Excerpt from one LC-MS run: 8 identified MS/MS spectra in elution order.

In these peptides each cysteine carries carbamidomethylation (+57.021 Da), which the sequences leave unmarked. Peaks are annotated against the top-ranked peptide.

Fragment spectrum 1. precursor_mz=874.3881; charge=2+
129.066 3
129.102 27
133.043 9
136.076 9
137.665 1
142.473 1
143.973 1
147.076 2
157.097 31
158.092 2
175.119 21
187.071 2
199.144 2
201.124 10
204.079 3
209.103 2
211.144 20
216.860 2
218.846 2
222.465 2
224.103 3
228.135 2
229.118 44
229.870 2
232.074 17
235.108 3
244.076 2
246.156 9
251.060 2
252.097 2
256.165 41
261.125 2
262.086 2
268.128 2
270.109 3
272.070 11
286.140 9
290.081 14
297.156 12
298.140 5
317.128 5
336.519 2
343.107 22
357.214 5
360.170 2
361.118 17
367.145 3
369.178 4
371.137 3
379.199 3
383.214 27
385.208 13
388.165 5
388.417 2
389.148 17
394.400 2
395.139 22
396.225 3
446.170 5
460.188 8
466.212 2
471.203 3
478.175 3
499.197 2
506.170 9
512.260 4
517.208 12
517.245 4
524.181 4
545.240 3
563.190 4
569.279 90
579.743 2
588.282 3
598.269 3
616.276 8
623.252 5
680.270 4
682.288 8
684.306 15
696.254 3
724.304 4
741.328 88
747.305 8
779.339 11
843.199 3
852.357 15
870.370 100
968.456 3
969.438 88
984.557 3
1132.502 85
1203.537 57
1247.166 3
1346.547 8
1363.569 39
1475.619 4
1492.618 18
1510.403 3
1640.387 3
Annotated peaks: {"175.119": "y1 +R", "246.156": "y2 +A", "383.214": "y3 +H", "512.260": "y4 +E", "569.279": "y5 +G", "684.306": "y6 +N[Deamidated]", "741.328": "y7 +G", "870.370": "y8 +E", "969.438": "y9 +V", "1132.502": "y10 +Y", "1203.537": "y11 +A", "1363.569": "y12 +C", "682.288": "y12²⁺", "1492.618": "y13 +E", "157.097": "b2 +GV", "256.165": "b3 +V", "385.208": "b4 +E", "545.240": "b5 +C", "616.276": "b6 +A", "779.339": "b7 +Y", "158.092": "y1-NH3", "724.304": "y7-NH3", "852.357": "y8-H2O", "1346.547": "y12-NH3", "598.269": "b6-H2O", "129.102": "a2", "357.214": "a4", "517.245": "a5", "588.282": "a6", "187.071": "int. EG", "199.144": "int. VV", "201.124": "int. VE-CO", "204.079": "int. CA-CO", "209.103": "int. HA", "229.118": "int. VE", "232.074": "int. CA", "235.108": "int. AY", "262.086": "int. EC-CO", "268.128": "int. VEG-H2O", "272.070": "int. EC-H2O", "286.140": "int. VEG", "290.081": "int. EC", "343.107": "int. ECA-H2O", "361.118": "int. ECA", "371.137": "int. VEC-H2O", "389.148": "int. VEC", "395.139": "int. CAY", "460.188": "int. VECA", "524.181": "int. ECAY", "133.043": "immonium C(cam)", "136.076": "immonium Y"}
Ranked matches:
1. GVVECAYVEGN[Deamidated]GEHAR (0.99)
Molecular formula: C72H110N22O27S
Calculated monoisotopic mass: 1746.7631 Da
Backbone bonds with an ion: 14 of 15
Species: Aliivibrio salmonicida
Neutral mass: 1746.762 Da

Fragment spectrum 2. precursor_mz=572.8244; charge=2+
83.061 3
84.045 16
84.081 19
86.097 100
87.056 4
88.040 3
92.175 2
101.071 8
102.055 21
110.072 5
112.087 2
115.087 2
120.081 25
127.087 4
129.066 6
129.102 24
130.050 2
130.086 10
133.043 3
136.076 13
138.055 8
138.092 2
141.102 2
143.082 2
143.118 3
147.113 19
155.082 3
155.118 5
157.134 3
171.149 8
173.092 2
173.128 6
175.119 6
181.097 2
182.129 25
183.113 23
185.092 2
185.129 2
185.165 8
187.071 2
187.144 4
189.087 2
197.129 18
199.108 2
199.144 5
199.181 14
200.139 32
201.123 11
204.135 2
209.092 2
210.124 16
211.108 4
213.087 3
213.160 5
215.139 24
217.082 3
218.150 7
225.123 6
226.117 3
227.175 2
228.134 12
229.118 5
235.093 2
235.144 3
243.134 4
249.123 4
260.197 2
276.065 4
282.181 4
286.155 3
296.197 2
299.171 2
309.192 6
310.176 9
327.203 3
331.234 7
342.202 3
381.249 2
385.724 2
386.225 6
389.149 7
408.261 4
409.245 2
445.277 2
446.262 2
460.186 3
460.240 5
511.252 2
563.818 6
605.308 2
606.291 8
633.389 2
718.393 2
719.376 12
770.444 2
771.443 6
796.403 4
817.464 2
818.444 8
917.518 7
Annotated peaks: {"147.113": "y1 +K", "218.150": "y2 +A", "331.234": "y3 +L", "446.262": "y4 +N[Deamidated]", "606.291": "y5 +C", "719.376": "y6 +L", "818.444": "y7 +V", "917.518": "y8 +V", "228.134": "b2 +QV", "327.203": "b3 +V", "129.102": "y1-H2O", "130.086": "y1-NH3", "201.123": "y2-NH3", "210.124": "b2-H2O", "211.108": "b2-NH3", "309.192": "b3-H2O", "310.176": "b3-NH3", "408.261": "b4-H2O", "409.245": "b4-NH3", "796.403": "b7-H2O", "101.071": "a1", "200.139": "a2", "563.818": "parent-H2O²⁺", "157.134": "int. LA-CO", "171.149": "int. VV-CO", "185.129": "int. LA", "185.165": "int. VL-CO", "199.144": "int. VV", "213.160": "int. VL", "229.118": "int. N[Deamidated]L", "276.065": "int. CN[Deamidated]", "389.149": "int. LCN[Deamidated]", "460.186": "int. CN[Deamidated]LA", "84.045": "immonium Q-NH3", "84.081": "immonium K-NH3", "86.097": "immonium L/I", "133.043": "immonium C(cam)"}
Ranked matches:
1. QVVVLCN[Deamidated]LAK (0.99)
Molecular formula: C50H89N13O15S
Calculated monoisotopic mass: 1143.6322 Da
Backbone bonds with an ion: 8 of 9
Species: Aliivibrio salmonicida
Neutral mass: 1143.634 Da

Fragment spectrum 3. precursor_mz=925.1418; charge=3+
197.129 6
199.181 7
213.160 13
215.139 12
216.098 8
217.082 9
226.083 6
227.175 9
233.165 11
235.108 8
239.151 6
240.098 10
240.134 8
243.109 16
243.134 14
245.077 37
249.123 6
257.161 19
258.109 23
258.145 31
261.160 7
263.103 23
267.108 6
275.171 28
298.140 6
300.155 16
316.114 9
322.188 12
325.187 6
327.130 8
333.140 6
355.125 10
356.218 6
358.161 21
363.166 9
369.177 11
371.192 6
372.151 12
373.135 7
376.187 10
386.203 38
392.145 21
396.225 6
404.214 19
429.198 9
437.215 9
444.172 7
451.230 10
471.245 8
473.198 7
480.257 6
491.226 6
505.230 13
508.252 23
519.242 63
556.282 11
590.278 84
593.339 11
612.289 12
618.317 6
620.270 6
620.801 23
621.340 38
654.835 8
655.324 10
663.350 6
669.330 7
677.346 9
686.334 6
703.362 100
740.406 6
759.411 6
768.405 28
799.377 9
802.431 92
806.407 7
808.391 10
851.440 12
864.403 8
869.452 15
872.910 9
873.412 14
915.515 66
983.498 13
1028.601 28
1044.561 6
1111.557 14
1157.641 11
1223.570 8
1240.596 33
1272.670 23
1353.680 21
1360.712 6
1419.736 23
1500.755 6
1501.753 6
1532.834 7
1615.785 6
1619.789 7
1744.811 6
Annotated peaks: {"275.171": "y2 +QK", "404.214": "y3 +E", "519.242": "y4 +D", "590.278": "y5 +A", "703.362": "y6 +L", "802.431": "y7 +V", "915.515": "y8 +L", "1028.601": "y9 +L", "1157.641": "y10 +E", "1272.670": "y11 +D", "1419.736": "y12 +F", "1532.834": "y13 +L", "322.188": "b3 +LAH", "451.230": "b4 +E", "508.252": "b5 +G", "621.340": "b6 +I", "768.405": "b7 +F", "869.452": "b8 +T", "983.498": "b9 +N", "1111.557": "b10 +Q", "556.282": "b10²⁺", "1240.596": "b11 +E", "620.801": "b11²⁺", "1353.680": "b12 +L", "677.346": "b12²⁺", "1500.755": "b13 +F", "1615.785": "b14 +D", "808.391": "b14²⁺", "1744.811": "b15 +E", "872.910": "b15²⁺", "257.161": "y2-H2O", "258.145": "y2-NH3", "386.203": "y3-H2O", "686.334": "y6-NH3", "851.440": "b8-H2O", "1223.570": "b11-NH3", "612.289": "b11-NH3²⁺", "864.403": "b15-NH3²⁺", "480.257": "a5", "593.339": "a6", "740.406": "a7", "199.181": "int. LL-CO", "213.160": "int. LV", "215.139": "int. EL-CO", "216.098": "int. TN", "217.082": "int. DE-CO", "227.175": "int. LL", "233.165": "int. IF-CO", "235.108": "int. FD-CO", "240.098": "int. QE-H2O", "243.109": "int. NQ", "243.134": "int. EL", "245.077": "int. DE", "249.123": "int. FT", "258.109": "int. QE", "261.160": "int. IF", "263.103": "int. FD", "267.108": "int. HE", "300.155": "int. EGI", "316.114": "int. ADE", "355.125": "int. DEQ-H2O", "356.218": "int. ELL", "358.161": "int. DEL", "363.166": "int. FTN", "371.192": "int. QEL", "372.151": "int. NQE", "373.135": "int. DEQ", "376.187": "int. LFD", "392.145": "int. FDE", "429.198": "int. LADE", "437.215": "int. HEGI", "444.172": "int. ADEQ", "471.245": "int. DELL", "473.198": "int. TNQE", "491.226": "int. FTNQ", "505.230": "int. ELFD", "873.412": "b15²⁺ M+1", "1501.753": "b13 M+1"}
Ranked matches:
1. LAHEGIFTNQELFDELLVLADEQK isolated at M+1 (0.99)
Molecular formula: C125H194N30O41
Calculated monoisotopic mass: 2771.4018 Da
Backbone bonds with an ion: 20 of 23
Species: Aliivibrio salmonicida
Neutral mass: 2772.404 Da (M+1 peak)

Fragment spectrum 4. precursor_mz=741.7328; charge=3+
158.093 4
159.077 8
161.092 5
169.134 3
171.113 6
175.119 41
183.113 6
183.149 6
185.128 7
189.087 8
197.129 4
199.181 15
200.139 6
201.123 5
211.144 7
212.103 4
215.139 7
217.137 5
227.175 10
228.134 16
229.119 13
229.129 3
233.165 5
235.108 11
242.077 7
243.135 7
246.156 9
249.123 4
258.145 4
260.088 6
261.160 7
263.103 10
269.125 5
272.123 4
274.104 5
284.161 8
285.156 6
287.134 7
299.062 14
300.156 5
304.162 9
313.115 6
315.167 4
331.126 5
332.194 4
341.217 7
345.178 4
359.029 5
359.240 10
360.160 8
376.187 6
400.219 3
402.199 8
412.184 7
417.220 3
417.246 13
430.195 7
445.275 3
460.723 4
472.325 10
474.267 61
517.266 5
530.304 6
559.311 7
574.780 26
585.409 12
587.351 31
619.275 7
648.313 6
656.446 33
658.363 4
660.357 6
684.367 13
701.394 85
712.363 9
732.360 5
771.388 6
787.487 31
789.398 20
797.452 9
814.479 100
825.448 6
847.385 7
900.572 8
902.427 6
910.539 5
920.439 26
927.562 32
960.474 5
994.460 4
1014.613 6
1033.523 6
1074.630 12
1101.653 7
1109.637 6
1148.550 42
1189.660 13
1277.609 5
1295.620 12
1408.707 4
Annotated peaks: {"175.119": "y1 +R", "304.162": "y2 +E", "417.246": "y3 +L", "474.267": "y4 +G", "587.351": "y5 +L", "701.394": "y6 +N", "814.479": "y7 +I", "927.562": "y8 +L", "1074.630": "y9 +F", "1189.660": "y10 +D", "189.087": "b2 +TS", "559.311": "b5 +IKE", "660.357": "b6 +T", "789.398": "b7 +E", "920.439": "b8 +M", "460.723": "b8²⁺", "1033.523": "b9 +L", "517.266": "b9²⁺", "1148.550": "b10 +D", "574.780": "b10²⁺", "1295.620": "b11 +F", "648.313": "b11²⁺", "1408.707": "b12 +L", "158.093": "y1-NH3", "287.134": "y2-NH3", "400.219": "y3-NH3", "684.367": "y6-NH3", "797.452": "y7-NH3", "910.539": "y8-NH3", "284.161": "b3-H2O", "771.388": "b7-H2O", "902.427": "b8-H2O", "1277.609": "b11-H2O", "161.092": "a2", "171.113": "int. LG", "183.113": "int. SI-H2O", "199.181": "int. LI-CO", "200.139": "int. IN-CO", "201.123": "int. SI", "215.139": "int. LE-CO", "227.175": "int. LI", "228.134": "int. IN", "229.119": "int. LD", "233.165": "int. FL-CO", "235.108": "int. DF-CO", "243.135": "int. LE", "258.145": "int. KE", "261.160": "int. FL", "263.103": "int. DF", "285.156": "int. NLG", "300.156": "int. GLE", "341.217": "int. LIN", "360.160": "int. MLD", "376.187": "int. LDF"}
Ranked matches:
1. TSIKETEMLDFLINLGLER isolated at M+1 (0.99)
Molecular formula: C98H164N24O32S
Calculated monoisotopic mass: 2221.1664 Da
Backbone bonds with an ion: 15 of 18
Species: Aliivibrio salmonicida
Neutral mass: 2222.177 Da (M+1 peak)

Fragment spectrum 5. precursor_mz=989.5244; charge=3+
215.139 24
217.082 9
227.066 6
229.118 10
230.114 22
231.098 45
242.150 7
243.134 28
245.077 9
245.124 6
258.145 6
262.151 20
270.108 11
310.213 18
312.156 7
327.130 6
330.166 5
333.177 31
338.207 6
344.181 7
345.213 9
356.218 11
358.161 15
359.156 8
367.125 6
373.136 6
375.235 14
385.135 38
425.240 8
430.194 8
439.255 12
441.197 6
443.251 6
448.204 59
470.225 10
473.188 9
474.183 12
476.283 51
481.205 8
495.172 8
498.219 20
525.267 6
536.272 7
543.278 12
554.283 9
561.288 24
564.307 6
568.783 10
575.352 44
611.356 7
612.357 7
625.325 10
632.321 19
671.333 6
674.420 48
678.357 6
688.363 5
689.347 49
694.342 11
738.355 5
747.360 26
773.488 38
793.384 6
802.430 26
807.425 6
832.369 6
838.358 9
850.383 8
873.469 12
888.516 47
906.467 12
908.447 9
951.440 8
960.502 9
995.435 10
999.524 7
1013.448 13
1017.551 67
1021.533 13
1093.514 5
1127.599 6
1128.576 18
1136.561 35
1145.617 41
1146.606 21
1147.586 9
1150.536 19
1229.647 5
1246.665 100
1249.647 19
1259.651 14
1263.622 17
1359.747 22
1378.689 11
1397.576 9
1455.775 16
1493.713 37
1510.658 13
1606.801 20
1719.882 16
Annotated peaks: {"262.151": "y2 +SR", "375.235": "y3 +L", "476.283": "y4 +T", "575.352": "y5 +V", "674.420": "y6 +V", "773.488": "y7 +V", "888.516": "y8 +D", "1017.551": "y9 +E", "1145.617": "y10 +Q", "1246.665": "y11 +T", "1359.747": "y12 +I", "231.098": "b2 +TE", "344.181": "b3 +I", "543.278": "b6 +GAA", "908.447": "b9 +IHD", "1021.533": "b10 +I", "1136.561": "b11 +D", "568.783": "b11²⁺", "1249.647": "b12 +I", "625.325": "b12²⁺", "1378.689": "b13 +E", "1493.713": "b14 +D", "747.360": "b14²⁺", "1606.801": "b15 +L", "1719.882": "b16 +I", "245.124": "y2-NH3", "1127.599": "y10-H2O", "564.307": "y10-H2O²⁺", "1229.647": "y11-NH3", "525.267": "b6-H2O", "738.355": "b14-H2O²⁺", "215.139": "int. IT", "217.082": "int. ED-CO", "227.066": "int. ED-H2O", "229.118": "int. DI", "230.114": "int. TQ", "242.150": "int. IGA", "243.134": "int. EI", "245.077": "int. ED", "358.161": "int. DIE", "359.156": "int. TQE", "373.136": "int. QED", "443.251": "int. DLIT", "473.188": "int. DIED", "474.183": "int. TQED", "481.205": "int. HDID"}
Ranked matches:
1. TEIGAAIHDIDIEDLITQEDVVVTLSR isolated at M+1 (0.99)
Molecular formula: C128H213N33O47
Calculated monoisotopic mass: 2964.5292 Da
Backbone bonds with an ion: 20 of 26
Species: Aliivibrio salmonicida
Neutral mass: 2965.551 Da (M+1 peak)

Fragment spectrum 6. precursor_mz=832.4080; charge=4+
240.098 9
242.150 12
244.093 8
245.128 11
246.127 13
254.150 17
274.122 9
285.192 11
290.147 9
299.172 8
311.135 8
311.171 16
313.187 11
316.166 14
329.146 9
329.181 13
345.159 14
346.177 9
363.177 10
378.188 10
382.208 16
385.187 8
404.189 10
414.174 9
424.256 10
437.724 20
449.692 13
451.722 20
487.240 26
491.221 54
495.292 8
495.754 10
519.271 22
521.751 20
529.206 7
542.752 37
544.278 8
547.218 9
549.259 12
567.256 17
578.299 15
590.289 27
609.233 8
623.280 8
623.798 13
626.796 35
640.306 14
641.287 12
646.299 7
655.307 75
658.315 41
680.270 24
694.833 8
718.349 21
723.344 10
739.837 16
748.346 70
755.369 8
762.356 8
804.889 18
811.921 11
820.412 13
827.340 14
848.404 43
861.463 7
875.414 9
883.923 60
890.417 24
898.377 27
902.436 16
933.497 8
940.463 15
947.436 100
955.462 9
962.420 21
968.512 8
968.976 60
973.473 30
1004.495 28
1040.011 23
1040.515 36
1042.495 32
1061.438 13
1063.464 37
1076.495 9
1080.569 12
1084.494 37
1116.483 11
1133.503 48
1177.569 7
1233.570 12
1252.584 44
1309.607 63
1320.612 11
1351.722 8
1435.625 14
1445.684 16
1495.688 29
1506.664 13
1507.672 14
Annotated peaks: {"519.271": "y4", "762.356": "y6 +NE", "890.417": "y8 +GA", "947.436": "y9 +G", "1084.494": "y10 +H", "542.752": "y10²⁺", "1252.584": "y12 +PA", "626.796": "y12²⁺", "1309.607": "y13 +G", "655.307": "y13²⁺", "1495.688": "y14 +W", "748.346": "y14²⁺", "804.889": "y15²⁺ +L", "848.404": "y16²⁺ +S", "883.923": "y17²⁺ +A", "940.463": "y18²⁺ +I", "968.976": "y19²⁺ +G", "1004.495": "y20²⁺ +A", "1040.011": "y21²⁺ +A", "242.150": "b3 +LAG", "329.181": "b4 +S", "658.315": "b8", "755.369": "b9 +P", "902.436": "b10 +F", "973.473": "b11 +A", "1133.503": "b12 +C", "1445.684": "b16", "646.299": "y13-H2O²⁺", "739.837": "y14-NH3²⁺", "875.414": "y17-NH3²⁺", "311.171": "b4-H2O", "640.306": "b8-H2O", "641.287": "b8-NH3", "955.462": "b11-H2O", "1116.483": "b12-NH3", "244.093": "int. NE", "245.128": "int. PF", "246.127": "int. CI-CO", "274.122": "int. CI", "313.187": "int. IAAG", "316.166": "int. PFA", "345.159": "int. ACI", "363.177": "int. GPAH", "1040.515": "y21²⁺ M+1"}
Ranked matches:
1. LAGSSGANPFACIAAGIASLWGPAHGGANEACLR isolated at M+2 (0.99)
Molecular formula: C143H222N44O44S2
Calculated monoisotopic mass: 3323.5928 Da
Backbone bonds with an ion: 22 of 33
Species: Aliivibrio salmonicida
Neutral mass: 3325.603 Da (M+2 peak)

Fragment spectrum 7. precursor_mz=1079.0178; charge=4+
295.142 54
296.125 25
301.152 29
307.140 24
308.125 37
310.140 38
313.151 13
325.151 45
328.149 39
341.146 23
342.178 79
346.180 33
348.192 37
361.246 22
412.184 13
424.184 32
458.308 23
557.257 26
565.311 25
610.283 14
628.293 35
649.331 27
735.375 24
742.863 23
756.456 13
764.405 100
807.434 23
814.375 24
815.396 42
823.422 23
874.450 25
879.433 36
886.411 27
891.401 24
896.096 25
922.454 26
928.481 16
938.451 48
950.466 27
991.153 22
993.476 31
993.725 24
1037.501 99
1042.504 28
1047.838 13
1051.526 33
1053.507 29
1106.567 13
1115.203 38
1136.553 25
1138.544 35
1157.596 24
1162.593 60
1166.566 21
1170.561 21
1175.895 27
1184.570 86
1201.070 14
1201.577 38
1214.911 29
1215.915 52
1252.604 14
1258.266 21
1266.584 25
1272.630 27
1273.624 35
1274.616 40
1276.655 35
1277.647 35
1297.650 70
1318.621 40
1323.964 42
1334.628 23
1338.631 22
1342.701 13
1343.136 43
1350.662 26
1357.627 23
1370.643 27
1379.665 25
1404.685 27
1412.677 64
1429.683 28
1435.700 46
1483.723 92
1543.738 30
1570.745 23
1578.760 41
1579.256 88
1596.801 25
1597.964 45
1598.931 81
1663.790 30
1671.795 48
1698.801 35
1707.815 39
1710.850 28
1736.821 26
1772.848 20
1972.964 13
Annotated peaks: {"565.311": "y4", "764.405": "y6 +AQ", "879.433": "y7 +D", "950.466": "y8 +A", "1037.501": "y9 +S", "1184.570": "y10 +F", "1297.650": "y11 +L", "649.331": "y11²⁺", "1412.677": "y12 +D", "1483.723": "y13 +A", "1596.801": "y14 +L", "1710.850": "y15 +N", "1136.553": "y20²⁺", "1201.070": "y21²⁺ +E", "1274.616": "y22²⁺ +F", "1343.136": "y23²⁺ +H", "1578.760": "y28²⁺", "1671.795": "y29²⁺ +W", "1138.544": "y30³⁺ +A", "1214.911": "y32³⁺ +TQ", "1323.964": "y35³⁺ +PTE", "342.178": "b3 +NIN", "1170.561": "b21²⁺", "1166.566": "y10-H2O", "1334.628": "y23-NH3²⁺", "1698.801": "y30-NH3²⁺", "325.151": "b3-NH3", "1707.815": "b31-H2O²⁺", "295.142": "int. NPT-H2O", "301.152": "int. TQA", "310.140": "int. PTE-H2O", "313.151": "int. NPT", "328.149": "int. PTE", "348.192": "int. LFS", "557.257": "int. PTETQ", "628.293": "int. PTETQA", "1201.577": "y21²⁺ M+1", "1579.256": "y28²⁺ M+1"}
Ranked matches:
1. NINPTETQAWADLTAHFETAQNFNLADLFSADAQRFDK isolated at M+2 (0.95)
Molecular formula: C191H280N52O63
Calculated monoisotopic mass: 4310.0305 Da
Backbone bonds with an ion: 21 of 37
Species: Aliivibrio salmonicida
Neutral mass: 4312.042 Da (M+2 peak)

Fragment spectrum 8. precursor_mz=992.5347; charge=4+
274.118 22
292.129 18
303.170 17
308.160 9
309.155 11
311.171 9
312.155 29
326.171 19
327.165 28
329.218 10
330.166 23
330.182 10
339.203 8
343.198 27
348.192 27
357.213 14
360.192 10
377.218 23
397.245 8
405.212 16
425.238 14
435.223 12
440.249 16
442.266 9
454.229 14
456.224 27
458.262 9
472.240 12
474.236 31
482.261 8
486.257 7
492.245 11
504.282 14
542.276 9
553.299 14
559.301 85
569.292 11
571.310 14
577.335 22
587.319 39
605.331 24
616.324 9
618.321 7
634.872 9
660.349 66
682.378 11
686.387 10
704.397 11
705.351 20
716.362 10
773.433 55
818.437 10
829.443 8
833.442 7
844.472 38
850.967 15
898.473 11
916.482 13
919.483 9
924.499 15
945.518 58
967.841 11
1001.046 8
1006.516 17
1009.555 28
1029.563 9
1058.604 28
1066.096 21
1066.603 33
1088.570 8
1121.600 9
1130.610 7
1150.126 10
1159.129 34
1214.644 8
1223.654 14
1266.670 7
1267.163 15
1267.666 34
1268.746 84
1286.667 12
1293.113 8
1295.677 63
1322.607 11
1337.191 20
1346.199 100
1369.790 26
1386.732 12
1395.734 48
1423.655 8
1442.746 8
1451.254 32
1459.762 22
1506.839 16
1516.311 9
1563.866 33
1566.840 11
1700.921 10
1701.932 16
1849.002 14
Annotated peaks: {"559.301": "y5", "660.349": "y6 +T", "773.433": "y7 +I", "844.472": "y8 +A", "945.518": "y9 +T", "1058.604": "y10 +L", "1268.746": "y12 +PL", "634.872": "y12²⁺", "1369.790": "y13 +T", "1506.839": "y14 +H", "1563.866": "y15 +G", "1700.921": "y16 +H", "850.967": "y16²⁺", "924.499": "y17²⁺ +F", "1009.555": "y19²⁺ +GI", "1066.096": "y20²⁺ +L", "1130.610": "y21²⁺ +E", "1159.129": "y22²⁺ +G", "1223.654": "y23²⁺ +E", "1267.163": "y24²⁺ +S", "1295.677": "y25²⁺ +G", "1346.199": "y26²⁺ +T", "1395.734": "y27²⁺ +V", "1459.762": "y28²⁺ +Q", "1516.311": "y29²⁺ +I", "1566.840": "y30²⁺ +T", "348.192": "b3 +SLF", "435.223": "b4 +S", "492.245": "b5 +G", "605.331": "b6 +L", "704.397": "b7 +V", "833.442": "b8 +E", "542.276": "y5-NH3", "1001.046": "y19-NH3²⁺", "1150.126": "y22-H2O²⁺", "1214.644": "y23-H2O²⁺", "1286.667": "y25-H2O²⁺", "1337.191": "y26-H2O²⁺", "1386.732": "y27-H2O²⁺", "1451.254": "y28-NH3²⁺", "330.182": "b3-H2O", "474.236": "b5-H2O", "587.319": "b6-H2O", "686.387": "b7-H2O", "916.482": "b9-H2O", "1029.563": "b10-H2O", "577.335": "a6", "274.118": "int. FSG-H2O", "292.129": "int. FSG", "312.155": "int. VET-H2O", "330.166": "int. VET", "343.198": "int. TIQ", "357.213": "int. SGLV", "405.212": "int. LFSG", "442.266": "int. TIQV", "472.240": "int. ETIQ", "1066.603": "y20²⁺ M+1", "1267.666": "y24²⁺ M+1", "1701.932": "y16 M+1"}
Ranked matches:
1. SLFSGLVETIQVTGSEGELGIFHGHTPLLTAITPGMVR isolated at M+2 (0.99)
Molecular formula: C178H286N46O54S
Calculated monoisotopic mass: 3964.0768 Da
Backbone bonds with an ion: 29 of 37
Species: Aliivibrio salmonicida
Neutral mass: 3966.110 Da (M+2 peak)

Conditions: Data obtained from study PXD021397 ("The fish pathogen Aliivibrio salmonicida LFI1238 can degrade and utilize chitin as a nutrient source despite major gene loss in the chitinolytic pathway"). The sample derives from Aliivibrio salmonicida LFI1238. Cultures in minimal medium with 1% beta-chitin harvested at mid-exponential phase; supernatant, pellet and chitin-bound fractions; BugBuster lysis, TCA precipitation, short SDS-gel cleanup, in-gel trypsin digestion, C18 ZipTip; label-free LC-MS/MS on Q Exactive. Sample conditions: strain: LFI1238; medium: minimal medium with 1% beta-chitin as sole carbon source; time: mid-exponential phase. Protein digestion was performed with trypsin. The instrument in this experiment was Q Exactive; ions were fragmented by HCD.